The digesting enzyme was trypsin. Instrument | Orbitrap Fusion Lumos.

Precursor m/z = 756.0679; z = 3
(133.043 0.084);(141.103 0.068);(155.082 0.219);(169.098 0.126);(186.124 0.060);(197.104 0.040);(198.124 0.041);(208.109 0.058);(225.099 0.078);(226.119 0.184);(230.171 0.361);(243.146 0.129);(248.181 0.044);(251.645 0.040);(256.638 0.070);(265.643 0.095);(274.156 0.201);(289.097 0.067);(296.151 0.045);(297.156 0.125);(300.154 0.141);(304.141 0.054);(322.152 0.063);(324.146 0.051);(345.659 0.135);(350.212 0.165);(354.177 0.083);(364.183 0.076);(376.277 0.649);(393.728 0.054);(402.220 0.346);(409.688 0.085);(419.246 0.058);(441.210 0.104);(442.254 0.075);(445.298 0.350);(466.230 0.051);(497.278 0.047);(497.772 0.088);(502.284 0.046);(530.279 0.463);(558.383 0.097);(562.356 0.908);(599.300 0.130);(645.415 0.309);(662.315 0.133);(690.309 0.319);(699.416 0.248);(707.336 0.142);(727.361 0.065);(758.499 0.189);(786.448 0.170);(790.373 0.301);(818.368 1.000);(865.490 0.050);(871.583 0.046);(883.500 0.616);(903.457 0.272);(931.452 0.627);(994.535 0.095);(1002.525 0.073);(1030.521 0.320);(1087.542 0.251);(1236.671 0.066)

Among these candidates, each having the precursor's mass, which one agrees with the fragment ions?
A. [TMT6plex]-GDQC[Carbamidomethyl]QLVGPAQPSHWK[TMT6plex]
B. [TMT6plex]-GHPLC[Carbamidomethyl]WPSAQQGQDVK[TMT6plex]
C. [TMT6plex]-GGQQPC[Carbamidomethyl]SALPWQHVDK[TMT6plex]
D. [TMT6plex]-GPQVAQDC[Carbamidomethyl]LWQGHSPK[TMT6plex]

Result: A, [TMT6plex]-GDQC[Carbamidomethyl]QLVGPAQPSHWK[TMT6plex].

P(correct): 99%
Annotation: 133.043 is imm C(cam), 141.103 is PA-CO internal, 155.082 is GP internal, 169.098 is PA internal, 197.104 is SH-CO internal, 198.124 is QP-CO internal, 225.099 is SH internal, 226.119 is QP internal, 230.171 is intact tag, 289.097 is QC[Carbamidomethyl] internal, 296.151 is HW-CO internal, 297.156 is PAQ internal, 304.141 is PSH-H2O internal, 322.152 is PSH internal, 324.146 is HW internal, 350.212 is y3(2+), 354.177 is GPAQ internal, 376.277 is y1, 393.728 is y4(2+), 402.220 is b2, 442.254 is y5(2+), 497.278 is y6-H2O(2+), 497.772 is y6-NH3(2+), 502.284 is a3, 530.279 is b3, 562.356 is y2, 662.315 is a4, 690.309 is b4, 699.416 is y3, 786.448 is y4, 790.373 is a5, 818.368 is b5, 865.490 is y5-H2O, 883.500 is y5, 903.457 is a6, 931.452 is b6, 994.535 is y6-NH3, 1002.525 is a7, 1030.521 is b7, 1087.542 is b8, 1236.671 is y9